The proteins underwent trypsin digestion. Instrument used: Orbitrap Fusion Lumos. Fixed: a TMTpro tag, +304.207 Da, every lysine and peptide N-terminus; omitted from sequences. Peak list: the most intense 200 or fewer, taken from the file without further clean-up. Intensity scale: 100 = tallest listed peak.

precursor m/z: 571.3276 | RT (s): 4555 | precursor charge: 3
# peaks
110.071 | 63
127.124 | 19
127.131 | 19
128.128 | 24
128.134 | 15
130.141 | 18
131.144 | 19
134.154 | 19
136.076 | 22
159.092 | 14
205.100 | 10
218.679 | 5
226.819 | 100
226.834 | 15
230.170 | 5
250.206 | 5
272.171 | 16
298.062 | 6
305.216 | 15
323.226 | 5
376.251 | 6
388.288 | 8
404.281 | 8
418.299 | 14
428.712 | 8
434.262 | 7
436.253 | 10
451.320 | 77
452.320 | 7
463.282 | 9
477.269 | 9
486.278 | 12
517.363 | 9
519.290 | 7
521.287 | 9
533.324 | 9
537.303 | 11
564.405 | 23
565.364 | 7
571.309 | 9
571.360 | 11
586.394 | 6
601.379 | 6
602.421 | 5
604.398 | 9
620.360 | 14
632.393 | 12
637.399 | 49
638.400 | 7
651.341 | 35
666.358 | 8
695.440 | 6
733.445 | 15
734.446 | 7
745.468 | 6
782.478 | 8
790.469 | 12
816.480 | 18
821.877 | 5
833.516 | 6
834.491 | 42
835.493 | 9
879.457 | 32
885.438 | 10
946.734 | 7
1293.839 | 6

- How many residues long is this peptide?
  Number of residues: 9.

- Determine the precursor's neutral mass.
  1710.961 Da, i.e. (m/z − 1.00728) × 3.

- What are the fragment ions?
  451.320 is y(1) +K; 637.399 is y(2) +W; 833.516 is y(4) +PV; 436.253 is b(1) +M; 537.303 is b(2) +T; 651.341 is b(3) +N; 879.457 is b(5) +ID; 519.290 is b(2)-H2O; 159.092 is Imm-W; 305.216 is tag ion; 127.124 is reporter ion; 127.131 is reporter ion; 128.128 is reporter ion; 128.134 is reporter ion; 130.141 is reporter ion; 131.144 is reporter ion; 134.154 is reporter ion; 452.320 is y(1) M+1; 638.400 is y(2) M+1

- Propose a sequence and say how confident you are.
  {"MTNIDPVWK": "99%"}